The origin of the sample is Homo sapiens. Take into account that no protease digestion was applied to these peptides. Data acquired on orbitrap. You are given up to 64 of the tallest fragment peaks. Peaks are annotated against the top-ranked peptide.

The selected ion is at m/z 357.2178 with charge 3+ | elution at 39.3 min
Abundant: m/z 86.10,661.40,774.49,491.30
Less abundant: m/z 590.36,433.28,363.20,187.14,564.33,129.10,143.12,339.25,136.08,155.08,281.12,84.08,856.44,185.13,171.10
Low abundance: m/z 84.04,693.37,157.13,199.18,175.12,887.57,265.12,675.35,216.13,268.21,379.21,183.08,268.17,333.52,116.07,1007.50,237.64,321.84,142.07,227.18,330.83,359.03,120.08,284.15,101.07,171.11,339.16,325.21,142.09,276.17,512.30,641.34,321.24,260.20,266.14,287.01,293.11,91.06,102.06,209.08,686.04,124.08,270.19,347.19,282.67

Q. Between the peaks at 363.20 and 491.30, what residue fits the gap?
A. The match is lysine (K): gap 128.10, residue mass 128.09.

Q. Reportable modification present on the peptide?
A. Yes. Present: cyclisation to pyroglutamate on the N-terminus.

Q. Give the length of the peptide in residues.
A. Length: 10 residues.

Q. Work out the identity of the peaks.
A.
86.10 → imm L/I
661.40 → y6
774.49 → y7
491.30 → y4
590.36 → y5
363.20 → y3
143.12 → internal AV-CO
155.08 → a2
84.08 → imm K-NH3
185.13 → internal AI
84.04 → a1
157.13 → internal AI-CO
199.18 → internal IL-CO
175.12 → y1
887.57 → y8
183.08 → b2
237.64 → y4-NH3^2
227.18 → internal IL
101.07 → imm Q
171.11 → internal AV
276.17 → y2

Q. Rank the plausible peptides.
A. (pyro)-QAILAVKSTR - firm

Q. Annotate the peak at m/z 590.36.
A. The peak at m/z 590.36 is assigned to y5, which represents the last 5 residues (VKSTR), charge 1+.